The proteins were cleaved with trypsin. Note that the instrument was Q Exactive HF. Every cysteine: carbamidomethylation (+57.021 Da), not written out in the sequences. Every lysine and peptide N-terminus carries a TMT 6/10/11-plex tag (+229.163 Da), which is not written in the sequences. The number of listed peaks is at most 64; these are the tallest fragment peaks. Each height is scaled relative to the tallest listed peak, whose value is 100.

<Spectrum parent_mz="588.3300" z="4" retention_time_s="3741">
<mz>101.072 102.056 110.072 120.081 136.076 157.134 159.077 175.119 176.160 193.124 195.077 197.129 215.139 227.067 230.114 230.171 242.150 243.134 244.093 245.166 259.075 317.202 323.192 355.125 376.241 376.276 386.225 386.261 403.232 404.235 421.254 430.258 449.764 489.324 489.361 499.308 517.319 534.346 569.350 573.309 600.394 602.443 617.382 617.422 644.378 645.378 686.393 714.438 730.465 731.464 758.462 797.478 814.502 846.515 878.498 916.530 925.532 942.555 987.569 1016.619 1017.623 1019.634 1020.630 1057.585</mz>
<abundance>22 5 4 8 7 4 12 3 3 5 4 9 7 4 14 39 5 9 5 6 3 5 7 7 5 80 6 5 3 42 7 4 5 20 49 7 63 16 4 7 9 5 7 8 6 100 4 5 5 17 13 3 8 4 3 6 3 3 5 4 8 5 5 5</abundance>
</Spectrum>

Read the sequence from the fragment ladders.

At charge 4+, a precursor m/z of 588.3300 gives a neutral mass of 2349.291 Da.

y series, read from the C-terminus, starting from water plus a proton (19.018):
y1 376.276: +357.258 = K(+229.16)
y2 489.361: +113.085 = L/I
y3 617.422: +128.061 = Q
y4 731.464: +114.042 = N
y5 878.498: +147.034 = M(+15.99)
Step from the last y ion to MH+: 1471.80 = a gap, not read here

b ladder as read from the N-terminus, with a proton (1.007) as the base:
b1 317.202: +316.195 = S with the terminal +229.16
b2 404.235: +87.033 = S
b3 517.319: +113.084 = L/I
b4 645.378: +128.059 = Q
b5 758.462: +113.084 = L/I
b7 916.530: +158.068 = a gap (could be A + S, or G + T, in either order)
b8 987.569: +71.039 = A

From b 987.569, y 878.498 and the neutral mass: 485.24 = a gap, not read here

Partial sequence: SSLQL<gap 158.068>A<gap 485.24>M[Oxidation]NQLK. L = Leu or Ile.

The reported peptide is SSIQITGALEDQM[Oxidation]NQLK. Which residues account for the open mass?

The gap of 158.068 is TG, calculated 158.069.
The gap of 485.24 is LEDQ, calculated 485.212.
Its calculated mass is 2349.262 Da, and the precursor gives 2349.291.

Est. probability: 90%
What each peak is: [(101.072, "imm Q"), (102.056, "imm E"), (159.077, "internal TG"), (197.129, "internal IT-H2O"), (215.139, "internal IT"), (230.114, "internal TGA"), (230.171, "tag ion"), (242.150, "internal IQ"), (243.134, "internal LE"), (244.093, "internal DQ"), (317.202, "b1"), (376.241, "a2"), (376.276, "y1"), (386.225, "b2-H2O"), (404.235, "b2"), (489.324, "a3"), (489.361, "y2"), (499.308, "b3-H2O"), (517.319, "b3"), (600.394, "y3-NH3"), (617.382, "a4"), (617.422, "y3"), (645.378, "b4"), (714.438, "y4-NH3"), (730.465, "a5"), (731.464, "y4"), (758.462, "b5"), (814.502, "y5-CH4SO"), (878.498, "y5"), (916.530, "b7"), (942.555, "y6-CH4SO"), (987.569, "b8"), (1057.585, "y7-CH4SO")]